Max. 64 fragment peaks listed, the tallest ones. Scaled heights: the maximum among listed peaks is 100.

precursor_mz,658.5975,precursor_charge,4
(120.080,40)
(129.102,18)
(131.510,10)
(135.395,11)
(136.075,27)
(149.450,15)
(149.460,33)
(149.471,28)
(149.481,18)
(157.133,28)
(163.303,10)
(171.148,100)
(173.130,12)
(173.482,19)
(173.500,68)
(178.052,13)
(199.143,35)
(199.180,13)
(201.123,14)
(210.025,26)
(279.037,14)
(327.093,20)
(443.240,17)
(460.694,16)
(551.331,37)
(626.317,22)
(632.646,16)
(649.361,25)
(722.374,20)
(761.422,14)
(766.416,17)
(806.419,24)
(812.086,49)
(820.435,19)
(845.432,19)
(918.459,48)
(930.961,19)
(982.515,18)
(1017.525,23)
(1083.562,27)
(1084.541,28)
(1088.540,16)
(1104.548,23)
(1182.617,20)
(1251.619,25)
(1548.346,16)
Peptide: VVEDLINHYVVVFSVDEEELRK - fairly confident, 90%
Molecular formula: C119H187N29O38 | Calculated mass: 2630.3592 Da | Error: +0.6 ppm | Intensity explained: 38% | Bonds covered: 7 of 21 | Measured neutral mass: 2630.361 Da
Fragment matches: 120.080 -> immonium F; 129.102 -> y1-18; 136.075 -> immonium Y; 171.148 -> a2; 199.143 -> b2; 626.317 -> y10^2+; 766.416 -> y13-17^2+; 918.459 -> y7; 1017.525 -> y8; 1083.562 -> b9; 1104.548 -> y9; 1182.617 -> b10; 1251.619 -> y10

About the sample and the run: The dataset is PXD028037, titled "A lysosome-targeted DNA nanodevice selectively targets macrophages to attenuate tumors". The sample is from Mus musculus. The study asks why tumor-associated macrophages cross-present antigens poorly, linking this to hyperactive lysosomal cysteine protease activity, and tests a lysosome-targeted DNA nanodevice (E64-DNA) that inhibits these proteases in mouse tumor models. Proteomics compared whole-cell lysates of M1 and M2 bone marrow-derived macrophages and sorted M1-like and M2-like tumor-associated macrophages. Cleaved with trypsin. Instrument: Orbitrap Fusion Lumos (fragmentation by HCD).